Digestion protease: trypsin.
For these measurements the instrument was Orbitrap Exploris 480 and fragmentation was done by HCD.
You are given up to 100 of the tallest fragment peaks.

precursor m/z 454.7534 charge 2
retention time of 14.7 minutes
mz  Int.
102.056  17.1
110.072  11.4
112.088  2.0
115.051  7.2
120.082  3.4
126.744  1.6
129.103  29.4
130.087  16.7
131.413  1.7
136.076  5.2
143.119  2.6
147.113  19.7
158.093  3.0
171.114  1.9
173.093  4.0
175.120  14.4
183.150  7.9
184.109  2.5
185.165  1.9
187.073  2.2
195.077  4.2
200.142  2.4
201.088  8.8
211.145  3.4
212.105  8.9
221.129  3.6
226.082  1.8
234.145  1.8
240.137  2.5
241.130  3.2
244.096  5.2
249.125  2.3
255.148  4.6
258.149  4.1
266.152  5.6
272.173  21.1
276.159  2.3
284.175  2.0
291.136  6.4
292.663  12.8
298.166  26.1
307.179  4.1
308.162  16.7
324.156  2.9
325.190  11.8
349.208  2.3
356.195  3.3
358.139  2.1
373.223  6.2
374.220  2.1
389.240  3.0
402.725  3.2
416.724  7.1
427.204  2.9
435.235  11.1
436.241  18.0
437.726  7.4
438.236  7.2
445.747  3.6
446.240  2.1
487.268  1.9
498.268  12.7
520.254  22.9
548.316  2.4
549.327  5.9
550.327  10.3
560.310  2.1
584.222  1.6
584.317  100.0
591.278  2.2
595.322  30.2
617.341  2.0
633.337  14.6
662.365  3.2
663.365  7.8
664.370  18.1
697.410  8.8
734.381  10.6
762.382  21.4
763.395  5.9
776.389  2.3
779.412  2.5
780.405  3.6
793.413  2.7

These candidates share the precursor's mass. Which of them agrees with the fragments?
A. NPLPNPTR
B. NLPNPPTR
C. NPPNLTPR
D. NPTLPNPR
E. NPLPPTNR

A. b and y ions that find a matching peak: 11 for A, 7 for B, 7 for C, 6 for D and 9 for E.

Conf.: 99%
Ions assigned:
- 112.088: immonium R-17
- 158.093: y1-17
- 175.120: y1
- 184.109: a2
- 195.077: b2-17
- 212.105: b2
- 292.663: y5(2+)
- 307.179: b3-18
- 308.162: b3-17
- 325.190: b3
- 349.208: y6(2+)
- 356.195: y3-17
- 373.223: y3
- 445.747: p-18(2+)
- 446.240: p-17(2+)
- 487.268: y4
- 584.317: y5
- 633.337: b6
- 697.410: y6
- 734.381: b7